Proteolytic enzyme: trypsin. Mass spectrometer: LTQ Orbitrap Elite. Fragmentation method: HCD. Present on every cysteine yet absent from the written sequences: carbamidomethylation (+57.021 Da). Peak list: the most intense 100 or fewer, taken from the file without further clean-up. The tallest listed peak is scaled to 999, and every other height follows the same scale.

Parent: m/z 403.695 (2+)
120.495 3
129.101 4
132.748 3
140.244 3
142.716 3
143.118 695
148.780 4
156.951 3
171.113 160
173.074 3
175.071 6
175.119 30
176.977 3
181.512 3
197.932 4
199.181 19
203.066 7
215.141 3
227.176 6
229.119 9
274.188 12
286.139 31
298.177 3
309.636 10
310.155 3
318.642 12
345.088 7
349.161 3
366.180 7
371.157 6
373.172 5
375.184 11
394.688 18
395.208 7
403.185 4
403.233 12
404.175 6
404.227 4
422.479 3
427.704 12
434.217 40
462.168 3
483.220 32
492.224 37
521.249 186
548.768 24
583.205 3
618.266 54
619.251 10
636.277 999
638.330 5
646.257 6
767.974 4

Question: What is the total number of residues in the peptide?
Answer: Residues: 7.

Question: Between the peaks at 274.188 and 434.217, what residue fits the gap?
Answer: Subtraction gives 160.029, which matches the residue mass of cysteine (C) with carbamidomethylation (160.031).

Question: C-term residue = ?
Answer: Arginine, R.

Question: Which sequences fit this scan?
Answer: GIDSCVR - 0.99

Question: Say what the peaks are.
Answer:
ion	m/z
a2	143.118
b2	171.113
internal DS-CO	175.071
y1	175.119
internal DS	203.066
internal ID	229.119
y2	274.188
b3	286.139
y5-H2O²⁺	309.636
y5²⁺	318.642
y6-H2O²⁺	366.180
b4	373.172
y6²⁺	375.184
precursor-H2O²⁺	394.688
y3	434.217
internal DSCV	462.168
y4	521.249
y5-H2O	618.266
y5-NH3	619.251
y5	636.277

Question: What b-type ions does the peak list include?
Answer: b2, b3 and b4.

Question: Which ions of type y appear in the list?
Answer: y1, y2, y3, y4, y5 and y6.

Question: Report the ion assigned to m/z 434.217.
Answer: That's y3 at m/z 434.217, in other words the last 3 residues (CVR), charge 1+.

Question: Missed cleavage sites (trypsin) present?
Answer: None present.